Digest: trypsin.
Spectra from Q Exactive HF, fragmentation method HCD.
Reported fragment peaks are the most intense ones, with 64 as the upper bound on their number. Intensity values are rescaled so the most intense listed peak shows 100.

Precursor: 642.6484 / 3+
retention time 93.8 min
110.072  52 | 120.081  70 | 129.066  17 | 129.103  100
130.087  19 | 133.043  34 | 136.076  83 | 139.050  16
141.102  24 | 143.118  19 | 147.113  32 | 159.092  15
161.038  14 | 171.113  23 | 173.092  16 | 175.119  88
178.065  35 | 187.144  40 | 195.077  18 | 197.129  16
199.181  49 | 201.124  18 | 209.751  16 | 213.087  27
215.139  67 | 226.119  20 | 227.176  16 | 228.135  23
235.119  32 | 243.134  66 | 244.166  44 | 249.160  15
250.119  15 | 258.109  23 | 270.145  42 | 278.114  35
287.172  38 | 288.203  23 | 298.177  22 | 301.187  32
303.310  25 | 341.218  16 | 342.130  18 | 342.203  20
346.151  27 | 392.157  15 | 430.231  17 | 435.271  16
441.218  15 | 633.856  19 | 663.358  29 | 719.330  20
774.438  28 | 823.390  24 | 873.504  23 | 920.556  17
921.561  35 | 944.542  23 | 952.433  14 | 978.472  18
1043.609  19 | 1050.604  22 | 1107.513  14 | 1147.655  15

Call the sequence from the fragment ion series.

Taking the precursor at m/z 642.6484 with its charge of 3+, we get a neutral mass of 1924.923 Da.

In the y series, reading runs from the C-terminus and begins at water plus a proton (19.018):
y1 175.119: +156.101 = R
y2 288.203: +113.084 = L/I
y3 435.271: +147.068 = F
y5 663.358: +228.087 = tentatively M + P, or N + N, order unknown
y6 823.390: +160.032 = C(+57.02)
y7 952.433: +129.043 = E
From the final y ion to the full peptide (MH+): 973.50 = an unassigned stretch

The b-ion series, read from the N-terminus, with a start of 1.007 (one proton):
b2 227.176: +226.169 = a mass that would fit L/I + L/I
b3 341.218: +114.042 = N

Between the cleavages of b 341.218 and y 952.433, by the precursor mass: 633.29 = an unassigned stretch

From these steps alone: {226.169}N{633.29}EC[+57.0215]{228.087}FLR. Leu and Ile weigh the same, so both are written L.

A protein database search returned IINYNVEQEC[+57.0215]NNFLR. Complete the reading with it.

226.169 = II (calculated 226.168)
633.29 = YNVEQ (calculated 633.276)
228.087 = NN (calculated 228.086)
The peptide's calculated mass is 1924.910 Da.

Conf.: 99%
Interpreted peaks:
  175.119 y1
  136.076 immonium Y
  120.081 immonium F
  199.181 a2
  133.043 immonium C(cam)
  663.358 y5
  823.390 y6
  288.203 y2
  227.176 b2
  435.271 y3
  341.218 b3
  392.157 int NYN
  952.433 y7
Likely co-fragmented peptide: LEVAVLQDSIAK, charge 2, m/z 643.37; its peaks: y1 147.113, b2 243.134, b3 342.203, y7 774.438, y8 873.504, y9 944.542, y10 1043.609